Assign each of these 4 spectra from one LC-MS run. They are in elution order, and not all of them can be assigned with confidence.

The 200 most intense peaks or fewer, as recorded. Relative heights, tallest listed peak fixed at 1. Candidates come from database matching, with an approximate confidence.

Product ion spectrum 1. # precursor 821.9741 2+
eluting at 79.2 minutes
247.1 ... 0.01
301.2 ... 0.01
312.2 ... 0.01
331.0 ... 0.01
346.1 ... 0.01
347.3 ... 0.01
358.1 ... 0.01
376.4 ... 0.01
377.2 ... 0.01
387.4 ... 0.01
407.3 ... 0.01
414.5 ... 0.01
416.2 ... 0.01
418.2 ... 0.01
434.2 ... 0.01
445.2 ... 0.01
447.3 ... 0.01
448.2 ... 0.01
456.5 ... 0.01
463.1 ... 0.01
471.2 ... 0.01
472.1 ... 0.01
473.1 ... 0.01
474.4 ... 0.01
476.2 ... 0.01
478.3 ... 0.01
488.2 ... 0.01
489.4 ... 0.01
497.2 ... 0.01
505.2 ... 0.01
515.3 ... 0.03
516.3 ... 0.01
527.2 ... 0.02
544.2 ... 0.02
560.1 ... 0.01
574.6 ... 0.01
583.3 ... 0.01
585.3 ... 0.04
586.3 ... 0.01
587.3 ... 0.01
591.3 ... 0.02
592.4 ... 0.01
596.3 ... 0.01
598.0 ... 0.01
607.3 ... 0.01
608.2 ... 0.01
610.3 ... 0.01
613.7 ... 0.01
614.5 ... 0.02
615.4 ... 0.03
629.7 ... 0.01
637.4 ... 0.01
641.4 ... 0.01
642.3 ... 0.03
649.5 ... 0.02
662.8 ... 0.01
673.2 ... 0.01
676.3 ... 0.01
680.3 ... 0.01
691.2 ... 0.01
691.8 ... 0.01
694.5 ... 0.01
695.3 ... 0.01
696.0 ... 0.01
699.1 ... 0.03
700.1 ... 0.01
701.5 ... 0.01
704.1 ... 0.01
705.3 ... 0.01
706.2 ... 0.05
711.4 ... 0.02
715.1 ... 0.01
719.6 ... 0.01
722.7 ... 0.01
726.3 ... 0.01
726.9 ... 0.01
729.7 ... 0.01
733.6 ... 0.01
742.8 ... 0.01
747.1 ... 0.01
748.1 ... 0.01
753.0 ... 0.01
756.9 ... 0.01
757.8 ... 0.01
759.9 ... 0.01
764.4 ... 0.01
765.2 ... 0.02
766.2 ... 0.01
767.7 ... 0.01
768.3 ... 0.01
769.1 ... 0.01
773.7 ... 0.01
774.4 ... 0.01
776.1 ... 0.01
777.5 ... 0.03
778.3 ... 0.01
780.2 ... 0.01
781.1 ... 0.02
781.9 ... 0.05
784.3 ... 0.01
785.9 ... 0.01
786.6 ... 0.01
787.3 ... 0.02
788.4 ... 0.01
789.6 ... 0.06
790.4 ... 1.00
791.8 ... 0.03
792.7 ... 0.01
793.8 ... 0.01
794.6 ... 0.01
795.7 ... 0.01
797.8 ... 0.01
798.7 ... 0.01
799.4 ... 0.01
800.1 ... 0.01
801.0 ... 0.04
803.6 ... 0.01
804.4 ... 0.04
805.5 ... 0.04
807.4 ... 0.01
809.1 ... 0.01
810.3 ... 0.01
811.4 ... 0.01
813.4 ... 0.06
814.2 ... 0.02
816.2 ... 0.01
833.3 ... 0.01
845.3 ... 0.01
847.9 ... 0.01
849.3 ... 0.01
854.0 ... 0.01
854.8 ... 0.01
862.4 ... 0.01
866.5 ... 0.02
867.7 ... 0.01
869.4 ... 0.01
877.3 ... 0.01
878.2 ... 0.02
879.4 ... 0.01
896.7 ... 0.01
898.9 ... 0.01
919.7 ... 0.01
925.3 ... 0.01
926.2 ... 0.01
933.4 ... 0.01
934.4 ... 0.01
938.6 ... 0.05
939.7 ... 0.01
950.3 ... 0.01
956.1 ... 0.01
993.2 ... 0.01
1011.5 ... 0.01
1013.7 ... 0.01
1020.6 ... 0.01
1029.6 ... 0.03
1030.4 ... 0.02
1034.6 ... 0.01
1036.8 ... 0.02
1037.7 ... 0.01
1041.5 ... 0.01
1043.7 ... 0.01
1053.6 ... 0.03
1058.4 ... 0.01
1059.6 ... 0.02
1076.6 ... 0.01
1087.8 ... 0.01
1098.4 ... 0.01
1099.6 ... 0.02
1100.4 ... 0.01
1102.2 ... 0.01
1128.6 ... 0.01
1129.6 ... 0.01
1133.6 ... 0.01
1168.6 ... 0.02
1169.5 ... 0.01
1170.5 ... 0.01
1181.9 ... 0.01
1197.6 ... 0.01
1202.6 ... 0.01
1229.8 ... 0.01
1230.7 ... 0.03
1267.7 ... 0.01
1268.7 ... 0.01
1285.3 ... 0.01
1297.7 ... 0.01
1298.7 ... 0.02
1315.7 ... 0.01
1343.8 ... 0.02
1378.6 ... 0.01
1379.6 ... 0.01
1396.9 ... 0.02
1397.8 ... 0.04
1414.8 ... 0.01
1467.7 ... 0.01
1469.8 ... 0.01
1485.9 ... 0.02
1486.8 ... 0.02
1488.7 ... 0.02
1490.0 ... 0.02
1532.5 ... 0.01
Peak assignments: 1029.6 -> y8, 615.4 -> y10^2 +TV, 515.3 -> b3 +(+229.16)-ALT, 777.5 -> b5 +VY, 516.3 -> b3 M+1, 778.3 -> b5 M+1, 1030.4 -> y8 M+1
Top candidate: (+229.16)-ALTVYTASGSSK(+229.16) 85%

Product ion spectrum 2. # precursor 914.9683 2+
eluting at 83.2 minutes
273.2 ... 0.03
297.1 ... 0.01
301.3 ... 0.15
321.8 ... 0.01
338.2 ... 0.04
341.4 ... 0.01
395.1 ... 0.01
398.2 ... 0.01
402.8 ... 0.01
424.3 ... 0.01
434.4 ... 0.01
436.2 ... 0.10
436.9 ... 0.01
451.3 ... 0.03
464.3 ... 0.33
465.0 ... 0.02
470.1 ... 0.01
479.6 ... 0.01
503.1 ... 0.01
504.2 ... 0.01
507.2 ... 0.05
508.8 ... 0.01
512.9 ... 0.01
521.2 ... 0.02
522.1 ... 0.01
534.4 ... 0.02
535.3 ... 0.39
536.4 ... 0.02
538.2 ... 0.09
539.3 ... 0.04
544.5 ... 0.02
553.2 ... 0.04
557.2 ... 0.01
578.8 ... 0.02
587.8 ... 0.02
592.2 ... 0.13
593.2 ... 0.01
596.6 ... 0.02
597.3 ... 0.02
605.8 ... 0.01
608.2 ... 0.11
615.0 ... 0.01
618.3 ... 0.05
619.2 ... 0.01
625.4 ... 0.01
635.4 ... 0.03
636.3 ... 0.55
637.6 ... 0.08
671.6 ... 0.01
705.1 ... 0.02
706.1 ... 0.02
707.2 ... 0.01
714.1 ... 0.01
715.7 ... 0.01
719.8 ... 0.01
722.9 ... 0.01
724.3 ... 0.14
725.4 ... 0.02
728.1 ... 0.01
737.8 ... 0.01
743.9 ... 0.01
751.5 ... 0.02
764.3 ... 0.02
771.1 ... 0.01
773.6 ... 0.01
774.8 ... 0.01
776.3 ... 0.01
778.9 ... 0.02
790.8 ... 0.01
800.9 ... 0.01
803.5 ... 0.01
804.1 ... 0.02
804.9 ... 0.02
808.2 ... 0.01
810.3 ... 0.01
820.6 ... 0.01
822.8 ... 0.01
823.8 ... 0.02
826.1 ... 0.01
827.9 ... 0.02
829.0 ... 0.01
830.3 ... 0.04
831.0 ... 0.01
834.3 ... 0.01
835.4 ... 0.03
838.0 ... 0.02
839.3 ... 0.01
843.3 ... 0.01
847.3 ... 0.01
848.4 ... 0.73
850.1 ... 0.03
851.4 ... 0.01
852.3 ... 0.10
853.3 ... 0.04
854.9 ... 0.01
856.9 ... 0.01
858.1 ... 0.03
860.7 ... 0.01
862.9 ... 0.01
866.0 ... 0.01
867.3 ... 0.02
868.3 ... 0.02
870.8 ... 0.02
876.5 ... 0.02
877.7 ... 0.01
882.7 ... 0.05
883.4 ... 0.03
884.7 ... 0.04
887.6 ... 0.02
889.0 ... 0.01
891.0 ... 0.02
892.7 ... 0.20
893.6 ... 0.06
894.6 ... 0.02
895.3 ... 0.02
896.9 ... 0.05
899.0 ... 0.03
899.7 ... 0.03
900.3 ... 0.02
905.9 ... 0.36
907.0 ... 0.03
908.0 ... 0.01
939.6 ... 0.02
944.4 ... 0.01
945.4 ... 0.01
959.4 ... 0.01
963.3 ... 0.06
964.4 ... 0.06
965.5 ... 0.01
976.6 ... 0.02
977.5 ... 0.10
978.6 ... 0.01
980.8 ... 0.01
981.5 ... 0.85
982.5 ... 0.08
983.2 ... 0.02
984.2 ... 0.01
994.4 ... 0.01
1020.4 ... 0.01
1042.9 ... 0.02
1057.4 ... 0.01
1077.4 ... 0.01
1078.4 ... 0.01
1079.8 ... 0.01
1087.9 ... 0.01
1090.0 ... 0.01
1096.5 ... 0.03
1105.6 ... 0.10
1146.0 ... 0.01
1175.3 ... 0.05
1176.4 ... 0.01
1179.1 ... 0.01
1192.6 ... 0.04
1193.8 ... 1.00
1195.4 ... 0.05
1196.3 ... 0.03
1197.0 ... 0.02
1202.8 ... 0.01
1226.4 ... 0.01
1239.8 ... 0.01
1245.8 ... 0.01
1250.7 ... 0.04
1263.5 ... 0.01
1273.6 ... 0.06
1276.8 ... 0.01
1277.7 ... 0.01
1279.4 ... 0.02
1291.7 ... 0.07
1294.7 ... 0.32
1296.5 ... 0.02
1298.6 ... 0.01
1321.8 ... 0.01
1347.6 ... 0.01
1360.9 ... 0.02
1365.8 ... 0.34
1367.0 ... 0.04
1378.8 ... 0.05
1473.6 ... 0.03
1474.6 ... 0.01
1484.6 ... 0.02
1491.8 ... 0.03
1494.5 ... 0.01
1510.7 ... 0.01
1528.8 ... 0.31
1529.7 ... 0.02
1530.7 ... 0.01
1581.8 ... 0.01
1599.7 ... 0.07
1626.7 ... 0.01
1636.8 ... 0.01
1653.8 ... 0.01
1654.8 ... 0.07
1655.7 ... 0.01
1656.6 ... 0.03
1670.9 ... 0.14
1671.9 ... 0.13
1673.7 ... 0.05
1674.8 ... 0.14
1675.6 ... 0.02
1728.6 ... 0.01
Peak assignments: 338.2 -> y2 +YR, 451.3 -> y3 +I, 538.2 -> y4 +S, 724.3 -> y6 +SV, 852.3 -> y7 +Q, 981.5 -> y8 +Q(+0.98), 1096.5 -> y9 +D, 1193.8 -> y10 +P, 597.3 -> y10^2, 1294.7 -> y11 +T, 1365.8 -> y12 +A, 1528.8 -> y13 +Y, 301.3 -> b1 +(+229.16)-A, 464.3 -> b2 +Y, 535.3 -> b3 +A, 636.3 -> b4 +T, 848.4 -> b6 +PD, 977.5 -> b7 +Q(+0.98), 1105.6 -> b8 +Q, 1192.6 -> b9 +S, 1291.7 -> b10 +V, 1378.8 -> b11 +S, 1491.8 -> b12 +I, 1654.8 -> b13 +Y, 835.4 -> y7-NH3, 964.4 -> y8-NH3, 618.3 -> b4-H2O, 830.3 -> b6-H2O, 1273.6 -> b10-H2O, 1473.6 -> b12-H2O, 273.2 -> a1, 436.2 -> a2, 507.2 -> a3, 608.2 -> a4, 905.9 -> p-H2O^2, 536.4 -> b3 M+1, 539.3 -> y4 M+1, 619.2 -> b4-H2O M+1, 725.4 -> y6 M+1, 853.3 -> y7 M+1, 965.5 -> y8-NH3 M+1, 978.6 -> b7 M+1, 982.5 -> y8 M+1, 1474.6 -> b12-H2O M+1, 1529.7 -> y13 M+1, 1655.7 -> b13 M+1
Top candidate: (+229.16)-AYATPDQ(+0.98)QSVSIYR 60% / (+229.16)-AYATPDQQ(+0.98)SVSIYR 35%
Same sequence; the site is what is uncertain.

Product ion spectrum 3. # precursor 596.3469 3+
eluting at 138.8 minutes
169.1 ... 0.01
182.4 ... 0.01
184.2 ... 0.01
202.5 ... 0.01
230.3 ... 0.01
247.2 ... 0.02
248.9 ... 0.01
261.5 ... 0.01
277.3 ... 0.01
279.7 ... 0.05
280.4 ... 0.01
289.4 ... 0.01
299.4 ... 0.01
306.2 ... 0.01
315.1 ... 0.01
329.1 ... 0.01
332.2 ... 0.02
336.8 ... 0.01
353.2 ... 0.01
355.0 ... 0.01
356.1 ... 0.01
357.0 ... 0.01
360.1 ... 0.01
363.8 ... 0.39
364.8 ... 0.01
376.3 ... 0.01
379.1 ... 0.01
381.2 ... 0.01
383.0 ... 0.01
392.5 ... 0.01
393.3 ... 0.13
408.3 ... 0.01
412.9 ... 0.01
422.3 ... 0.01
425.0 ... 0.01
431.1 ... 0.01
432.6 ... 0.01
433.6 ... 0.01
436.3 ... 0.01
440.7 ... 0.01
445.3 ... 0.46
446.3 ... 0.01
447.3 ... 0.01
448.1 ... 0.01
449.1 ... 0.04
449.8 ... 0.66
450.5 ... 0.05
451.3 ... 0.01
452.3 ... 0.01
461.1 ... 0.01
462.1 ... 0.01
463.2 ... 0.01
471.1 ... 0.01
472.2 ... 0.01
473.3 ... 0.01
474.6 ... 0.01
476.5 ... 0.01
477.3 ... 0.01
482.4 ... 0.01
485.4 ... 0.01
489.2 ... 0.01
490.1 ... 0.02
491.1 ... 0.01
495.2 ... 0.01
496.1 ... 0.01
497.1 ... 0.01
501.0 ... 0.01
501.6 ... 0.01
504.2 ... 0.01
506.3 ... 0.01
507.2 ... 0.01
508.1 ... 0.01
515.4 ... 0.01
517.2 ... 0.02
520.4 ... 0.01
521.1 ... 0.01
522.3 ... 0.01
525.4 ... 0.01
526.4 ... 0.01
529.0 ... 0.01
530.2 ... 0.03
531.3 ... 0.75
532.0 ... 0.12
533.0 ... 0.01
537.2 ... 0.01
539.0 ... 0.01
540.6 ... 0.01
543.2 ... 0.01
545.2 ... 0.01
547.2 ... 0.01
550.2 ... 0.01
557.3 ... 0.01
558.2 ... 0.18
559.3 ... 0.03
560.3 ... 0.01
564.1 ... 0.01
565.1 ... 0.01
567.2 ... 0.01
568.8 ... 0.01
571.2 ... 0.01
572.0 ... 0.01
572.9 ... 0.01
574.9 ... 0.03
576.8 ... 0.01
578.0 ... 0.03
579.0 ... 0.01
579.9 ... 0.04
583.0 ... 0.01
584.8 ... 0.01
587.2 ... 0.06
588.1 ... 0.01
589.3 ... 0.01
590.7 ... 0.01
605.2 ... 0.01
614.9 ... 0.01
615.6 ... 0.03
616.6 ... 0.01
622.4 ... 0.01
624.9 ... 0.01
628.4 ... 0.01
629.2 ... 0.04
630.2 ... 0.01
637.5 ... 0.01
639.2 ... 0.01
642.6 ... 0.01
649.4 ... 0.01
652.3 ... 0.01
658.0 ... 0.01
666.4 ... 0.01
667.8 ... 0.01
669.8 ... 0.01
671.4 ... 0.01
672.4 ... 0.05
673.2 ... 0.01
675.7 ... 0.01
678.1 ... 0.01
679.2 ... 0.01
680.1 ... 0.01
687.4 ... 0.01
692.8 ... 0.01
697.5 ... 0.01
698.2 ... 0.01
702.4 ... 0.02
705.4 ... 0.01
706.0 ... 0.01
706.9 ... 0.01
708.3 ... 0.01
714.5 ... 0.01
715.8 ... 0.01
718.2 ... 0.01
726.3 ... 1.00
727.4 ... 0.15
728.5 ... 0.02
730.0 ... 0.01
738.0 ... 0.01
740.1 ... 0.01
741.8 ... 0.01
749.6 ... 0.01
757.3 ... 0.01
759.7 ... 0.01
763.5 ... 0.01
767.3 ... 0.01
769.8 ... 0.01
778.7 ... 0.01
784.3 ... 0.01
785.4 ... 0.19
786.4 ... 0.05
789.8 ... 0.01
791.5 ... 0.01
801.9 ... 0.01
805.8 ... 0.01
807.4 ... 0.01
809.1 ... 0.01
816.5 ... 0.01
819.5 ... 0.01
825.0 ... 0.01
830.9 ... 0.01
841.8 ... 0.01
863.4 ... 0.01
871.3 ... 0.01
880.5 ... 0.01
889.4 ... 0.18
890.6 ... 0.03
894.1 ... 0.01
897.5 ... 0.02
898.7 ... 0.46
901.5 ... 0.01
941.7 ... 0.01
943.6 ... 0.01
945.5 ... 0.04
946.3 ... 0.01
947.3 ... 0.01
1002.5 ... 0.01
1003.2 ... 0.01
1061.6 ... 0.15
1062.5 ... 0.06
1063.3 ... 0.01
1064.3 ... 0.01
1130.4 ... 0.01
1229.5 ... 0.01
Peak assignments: 558.2 -> y5, 279.7 -> y5^2, 629.2 -> y6 +A, 726.3 -> y7 +P, 363.8 -> y7^2, 889.4 -> y8 +Y, 445.3 -> y8^2, 672.4 -> b4, 785.4 -> b5 +L, 393.3 -> b5^2, 898.7 -> b6 +I, 449.8 -> b6^2, 1061.6 -> b7 +Y, 531.3 -> b7^2, 579.9 -> b8^2 +P, 615.6 -> b9^2 +A, 559.3 -> y5 M+1, 630.2 -> y6 M+1, 673.2 -> b4 M+1, 727.4 -> y7 M+1, 786.4 -> b5 M+1, 890.6 -> y8 M+1, 1062.5 -> b7 M+1
Top candidate: (+229.16)-SLLELIYPAPTANR 90%

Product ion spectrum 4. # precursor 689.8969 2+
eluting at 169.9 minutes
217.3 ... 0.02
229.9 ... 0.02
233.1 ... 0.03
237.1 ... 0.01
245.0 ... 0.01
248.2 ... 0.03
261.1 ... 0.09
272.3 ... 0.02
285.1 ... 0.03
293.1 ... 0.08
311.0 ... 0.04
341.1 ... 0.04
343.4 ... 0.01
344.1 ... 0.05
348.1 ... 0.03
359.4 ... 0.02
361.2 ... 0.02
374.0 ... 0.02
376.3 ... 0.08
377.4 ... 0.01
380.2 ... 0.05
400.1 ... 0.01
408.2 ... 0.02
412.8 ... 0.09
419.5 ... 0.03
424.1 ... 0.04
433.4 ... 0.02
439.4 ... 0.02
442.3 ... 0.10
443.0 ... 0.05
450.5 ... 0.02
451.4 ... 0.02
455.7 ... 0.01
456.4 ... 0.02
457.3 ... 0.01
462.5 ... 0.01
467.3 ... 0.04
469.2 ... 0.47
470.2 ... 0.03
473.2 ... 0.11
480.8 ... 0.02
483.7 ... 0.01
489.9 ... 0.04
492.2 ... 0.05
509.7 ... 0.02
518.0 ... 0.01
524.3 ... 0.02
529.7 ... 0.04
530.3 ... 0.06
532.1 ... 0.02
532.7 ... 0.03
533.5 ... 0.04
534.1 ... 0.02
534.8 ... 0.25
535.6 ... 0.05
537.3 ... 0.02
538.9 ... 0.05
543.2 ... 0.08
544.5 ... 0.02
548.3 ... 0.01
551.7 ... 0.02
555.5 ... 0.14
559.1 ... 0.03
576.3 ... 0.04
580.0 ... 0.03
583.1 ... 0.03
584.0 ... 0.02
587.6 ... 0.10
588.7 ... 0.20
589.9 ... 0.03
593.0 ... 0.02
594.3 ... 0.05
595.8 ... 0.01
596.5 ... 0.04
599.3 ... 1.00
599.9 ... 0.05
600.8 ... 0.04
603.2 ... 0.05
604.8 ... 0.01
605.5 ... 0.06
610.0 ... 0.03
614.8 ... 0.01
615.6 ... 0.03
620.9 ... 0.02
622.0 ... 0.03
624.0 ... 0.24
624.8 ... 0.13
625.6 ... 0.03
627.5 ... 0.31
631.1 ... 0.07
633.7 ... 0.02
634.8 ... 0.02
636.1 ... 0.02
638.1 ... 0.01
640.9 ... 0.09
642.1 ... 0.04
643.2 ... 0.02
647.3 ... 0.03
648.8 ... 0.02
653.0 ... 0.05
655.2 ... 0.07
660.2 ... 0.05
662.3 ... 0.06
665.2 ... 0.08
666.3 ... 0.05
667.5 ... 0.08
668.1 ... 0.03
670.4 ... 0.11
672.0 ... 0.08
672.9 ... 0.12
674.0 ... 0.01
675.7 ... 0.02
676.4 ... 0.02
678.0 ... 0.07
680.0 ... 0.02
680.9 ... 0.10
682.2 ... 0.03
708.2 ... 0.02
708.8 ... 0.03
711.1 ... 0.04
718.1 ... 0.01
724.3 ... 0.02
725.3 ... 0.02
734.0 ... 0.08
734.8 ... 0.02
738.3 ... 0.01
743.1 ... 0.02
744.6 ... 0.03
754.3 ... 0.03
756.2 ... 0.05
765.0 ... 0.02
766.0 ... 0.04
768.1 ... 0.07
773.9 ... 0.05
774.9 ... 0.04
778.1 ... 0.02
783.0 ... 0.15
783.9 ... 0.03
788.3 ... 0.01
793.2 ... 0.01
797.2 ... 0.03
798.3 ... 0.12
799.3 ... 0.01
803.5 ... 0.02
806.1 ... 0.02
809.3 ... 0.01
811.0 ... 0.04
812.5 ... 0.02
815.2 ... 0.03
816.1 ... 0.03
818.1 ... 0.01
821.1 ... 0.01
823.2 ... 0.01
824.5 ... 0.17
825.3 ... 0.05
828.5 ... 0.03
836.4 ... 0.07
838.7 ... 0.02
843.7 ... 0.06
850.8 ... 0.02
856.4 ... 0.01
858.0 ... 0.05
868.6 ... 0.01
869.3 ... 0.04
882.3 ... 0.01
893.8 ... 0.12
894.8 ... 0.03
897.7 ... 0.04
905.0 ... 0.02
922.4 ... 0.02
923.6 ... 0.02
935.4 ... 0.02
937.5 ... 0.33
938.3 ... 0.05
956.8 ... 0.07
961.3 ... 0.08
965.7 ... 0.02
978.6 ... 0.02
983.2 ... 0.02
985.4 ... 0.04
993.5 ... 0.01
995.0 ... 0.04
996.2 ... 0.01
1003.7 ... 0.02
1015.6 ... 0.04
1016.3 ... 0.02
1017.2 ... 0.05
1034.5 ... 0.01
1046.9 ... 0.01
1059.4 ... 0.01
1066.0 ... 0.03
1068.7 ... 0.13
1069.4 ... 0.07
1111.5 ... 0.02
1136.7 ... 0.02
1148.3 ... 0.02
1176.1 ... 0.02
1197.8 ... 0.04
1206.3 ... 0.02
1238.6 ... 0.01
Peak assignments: 311.0 -> y2 +EY, 442.3 -> y3 +M, 555.5 -> y4 +L, 836.4 -> y7 +PAL, 543.2 -> b3 +(+229.16)-IIS, 824.5 -> b6 +PAL, 937.5 -> b7 +L, 1068.7 -> b8 +M, 1197.8 -> b9 +E, 680.9 -> p-H2O^2, 825.3 -> b6 M+1
Top candidate: (+229.16)-IISPALLMEY 85%

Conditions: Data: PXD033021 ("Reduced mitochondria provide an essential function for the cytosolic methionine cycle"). The biological material was derived from Paratrimastix pyriformis. Recorded for this sample: material: cells; tmt channels: differential centrifugation subcellular fractions (LOPIT). Enzymatic digestion was performed using trypsin. Spectra were acquired by CID fragmentation; the instrument was Orbitrap Fusion. Expect fragment mass errors of up to 0.5 m/z.